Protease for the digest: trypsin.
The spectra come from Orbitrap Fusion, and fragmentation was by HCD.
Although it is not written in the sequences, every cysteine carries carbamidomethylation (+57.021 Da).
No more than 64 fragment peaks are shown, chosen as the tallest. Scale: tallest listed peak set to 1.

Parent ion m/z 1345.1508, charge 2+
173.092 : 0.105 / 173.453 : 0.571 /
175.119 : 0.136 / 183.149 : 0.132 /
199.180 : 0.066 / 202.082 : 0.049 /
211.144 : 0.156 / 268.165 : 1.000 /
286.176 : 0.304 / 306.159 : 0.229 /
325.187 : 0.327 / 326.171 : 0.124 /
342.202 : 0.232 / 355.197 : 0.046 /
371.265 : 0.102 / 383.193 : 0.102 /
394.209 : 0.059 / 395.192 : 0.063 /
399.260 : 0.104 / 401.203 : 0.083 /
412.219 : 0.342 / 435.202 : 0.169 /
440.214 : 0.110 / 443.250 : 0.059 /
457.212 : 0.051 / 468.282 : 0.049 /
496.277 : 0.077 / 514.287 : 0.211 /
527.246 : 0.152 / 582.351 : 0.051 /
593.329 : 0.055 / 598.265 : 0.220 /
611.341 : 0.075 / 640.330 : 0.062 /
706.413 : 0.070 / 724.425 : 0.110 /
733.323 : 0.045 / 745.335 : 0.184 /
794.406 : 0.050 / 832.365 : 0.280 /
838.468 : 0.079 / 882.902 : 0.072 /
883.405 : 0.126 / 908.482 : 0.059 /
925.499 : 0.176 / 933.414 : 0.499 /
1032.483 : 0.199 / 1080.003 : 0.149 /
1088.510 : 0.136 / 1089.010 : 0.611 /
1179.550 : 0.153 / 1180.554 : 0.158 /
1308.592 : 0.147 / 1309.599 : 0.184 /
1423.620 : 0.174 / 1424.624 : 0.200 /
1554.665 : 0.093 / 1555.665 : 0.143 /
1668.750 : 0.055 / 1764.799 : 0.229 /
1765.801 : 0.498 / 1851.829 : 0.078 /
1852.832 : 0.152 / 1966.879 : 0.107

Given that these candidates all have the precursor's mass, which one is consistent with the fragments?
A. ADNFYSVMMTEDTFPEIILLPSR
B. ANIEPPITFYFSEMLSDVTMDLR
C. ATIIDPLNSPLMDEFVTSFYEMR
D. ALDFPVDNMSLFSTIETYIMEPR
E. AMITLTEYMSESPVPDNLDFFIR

Select C (ATIIDPLNSPLMDEFVTSFYEMR). Matched b and y ions: 1 for A, 3 for B, 24 for C, 1 for D and 3 for E.

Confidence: secure, 99%
Fragment ions: 268.165 = b3-H2O, 933.414 = y7, 412.219 = internal PLNS, 325.187 = internal PLN, 286.176 = b3, 832.365 = y6, 342.202 = internal IID, 306.159 = y2, 1764.799 = y14, 598.265 = y4, 514.287 = b5, 1424.624 = y11 isotope, 1032.483 = y8, 745.335 = y5, 1309.599 = y10 isotope, 925.499 = b9, 1423.620 = y11, 435.202 = y3, 1180.554 = y9 isotope, 211.144 = internal PL, 1179.550 = y9, 1852.832 = y15 isotope, 1080.003 = y18-NH3^2+, 1308.592 = y10, 1555.665 = y12 isotope, 175.119 = y1, 1088.510 = y18^2+, 183.149 = internal PL-CO, 883.405 = y14^2+ isotope, 326.171 = internal IDP, 440.214 = internal DPLN, 724.425 = b7, 173.092 = b2, 399.260 = b4, 371.265 = a4, 1554.665 = y12, 838.468 = b8, 1851.829 = y15, 496.277 = b5-H2O, 611.341 = b6, 882.902 = y14^2+, 706.413 = b7-H2O, 443.250 = internal TIID, 593.329 = b6-H2O, 457.212 = internal PLMD, 202.082 = internal NS, 733.323 = internal PLMDEF